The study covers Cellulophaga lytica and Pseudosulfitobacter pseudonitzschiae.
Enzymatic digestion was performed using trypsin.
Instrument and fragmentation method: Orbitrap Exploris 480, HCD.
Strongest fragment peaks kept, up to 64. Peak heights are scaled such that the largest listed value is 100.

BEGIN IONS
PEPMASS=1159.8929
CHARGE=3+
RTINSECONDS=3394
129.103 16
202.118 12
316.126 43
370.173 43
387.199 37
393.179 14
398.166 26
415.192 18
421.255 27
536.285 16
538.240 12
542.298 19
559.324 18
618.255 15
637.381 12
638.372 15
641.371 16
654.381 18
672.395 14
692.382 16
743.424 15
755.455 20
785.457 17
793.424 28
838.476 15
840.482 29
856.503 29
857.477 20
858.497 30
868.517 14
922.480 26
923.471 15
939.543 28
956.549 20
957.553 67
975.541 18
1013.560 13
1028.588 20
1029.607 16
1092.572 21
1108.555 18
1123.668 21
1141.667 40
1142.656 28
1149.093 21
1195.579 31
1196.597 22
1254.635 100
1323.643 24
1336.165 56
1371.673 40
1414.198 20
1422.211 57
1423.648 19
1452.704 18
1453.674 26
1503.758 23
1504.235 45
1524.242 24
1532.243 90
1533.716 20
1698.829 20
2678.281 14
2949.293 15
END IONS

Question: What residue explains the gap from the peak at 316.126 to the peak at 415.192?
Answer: The gap equals 99.066 and corresponds to valine (V), which has a residue mass of 99.068.

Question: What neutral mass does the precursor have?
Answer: Multiplying (m/z − 1.00728) by 3 gives a neutral mass of 3476.657 Da.

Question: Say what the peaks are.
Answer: y3 = 421.255; y4 = 536.285; y6 = 692.382; y7 = 793.424; y8 = 922.480; y9 = 1108.555; y10 = 1195.579; y11 = 1323.643; y12 = 1452.704; y14 = 1698.829; y21^2 = 1254.635; y22^2 = 1336.165; y23^2 = 1371.673; y24^2 = 1422.211; y25^2 = 1503.758; y26^2 = 1532.243; b4 = 316.126; b5 = 415.192; y13-H2O = 1533.716; b5-NH3 = 398.166; b7-NH3 = 618.255; a5 = 387.199; int(GYTA) = 393.179

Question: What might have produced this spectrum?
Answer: GSNGVGYTAYPDNLIEKFVEQSWETGVDVFR, probability 0.99

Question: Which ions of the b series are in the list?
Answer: b4 and b5.

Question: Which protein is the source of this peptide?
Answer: Pyruvate carboxylase (Celly_0558, F0RAK0, Cellulophaga lytica), residues 615 to 645.